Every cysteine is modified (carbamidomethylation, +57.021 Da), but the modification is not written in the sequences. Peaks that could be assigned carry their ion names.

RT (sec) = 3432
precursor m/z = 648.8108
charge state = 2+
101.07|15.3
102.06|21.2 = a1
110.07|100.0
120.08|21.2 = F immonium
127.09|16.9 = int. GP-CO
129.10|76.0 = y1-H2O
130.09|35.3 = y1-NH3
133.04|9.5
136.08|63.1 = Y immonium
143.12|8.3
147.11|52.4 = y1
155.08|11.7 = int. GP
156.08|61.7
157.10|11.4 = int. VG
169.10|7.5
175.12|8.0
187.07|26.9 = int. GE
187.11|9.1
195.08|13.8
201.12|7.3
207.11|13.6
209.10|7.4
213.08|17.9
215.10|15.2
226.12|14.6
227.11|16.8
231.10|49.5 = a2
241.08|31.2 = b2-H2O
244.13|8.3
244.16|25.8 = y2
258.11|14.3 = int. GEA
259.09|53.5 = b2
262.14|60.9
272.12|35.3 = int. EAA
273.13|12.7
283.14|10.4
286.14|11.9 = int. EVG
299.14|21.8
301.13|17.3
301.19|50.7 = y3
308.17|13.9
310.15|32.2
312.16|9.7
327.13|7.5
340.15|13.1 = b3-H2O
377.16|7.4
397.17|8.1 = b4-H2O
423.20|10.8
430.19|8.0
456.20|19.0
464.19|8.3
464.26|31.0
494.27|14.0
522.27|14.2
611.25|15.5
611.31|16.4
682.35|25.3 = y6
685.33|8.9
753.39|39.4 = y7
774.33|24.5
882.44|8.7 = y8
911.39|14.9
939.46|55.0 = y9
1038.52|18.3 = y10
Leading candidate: EEVGEAAFYGPK
How sure: very high
Mods: none
Bonds covered: 8 of 11
Residues whose order the peaks leave open: A7-Y9

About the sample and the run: The sample: organism: human gut metagenome; material: feces. Proteins were proteolysed with trypsin. The instrument was Q Exactive HF.